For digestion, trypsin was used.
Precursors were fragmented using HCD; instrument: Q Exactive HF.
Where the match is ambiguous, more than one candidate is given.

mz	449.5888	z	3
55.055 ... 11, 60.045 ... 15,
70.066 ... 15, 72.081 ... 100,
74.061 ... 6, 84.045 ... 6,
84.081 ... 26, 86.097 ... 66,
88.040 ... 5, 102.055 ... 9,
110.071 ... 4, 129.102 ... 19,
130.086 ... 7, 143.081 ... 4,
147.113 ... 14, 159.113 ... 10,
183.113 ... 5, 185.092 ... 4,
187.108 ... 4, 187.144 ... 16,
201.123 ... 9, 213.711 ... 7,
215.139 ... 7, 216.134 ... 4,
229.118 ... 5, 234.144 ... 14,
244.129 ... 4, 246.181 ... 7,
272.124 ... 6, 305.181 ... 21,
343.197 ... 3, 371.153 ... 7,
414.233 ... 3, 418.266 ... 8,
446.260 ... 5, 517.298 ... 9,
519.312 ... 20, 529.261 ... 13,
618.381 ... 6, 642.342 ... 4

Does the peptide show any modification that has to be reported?
None.

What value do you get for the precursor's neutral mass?
It is 1345.745 Da, since (m/z − 1.00728) × 3 gives that value.

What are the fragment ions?
y1 = 147.113, y1++ = 74.061, y2 = 234.144, y3 = 305.181, y4 = 418.266, y5 = 519.312, y6 = 618.381, b2 = 244.129, b3 = 343.197, b4 = 414.233, b5 = 529.261, b6 = 642.342, y1-H2O = 129.102, y1-NH3 = 130.086, y4-NH3++ = 201.123, a2 = 216.134, int. SV-CO = 159.113, int. SV = 187.108, int. TI-CO = 187.144, int. TI = 215.139, int. DL = 229.118, imm S = 60.045, imm V = 72.081, imm K-NH3 = 84.081, imm L/I = 86.097, imm D = 88.040

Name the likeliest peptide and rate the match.
KDVADLSVTIASK 0.99

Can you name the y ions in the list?
y1, y2, y3, y4, y5 and y6.

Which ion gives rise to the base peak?
The ion imm V accounts for m/z 72.081: the immonium ion of valine.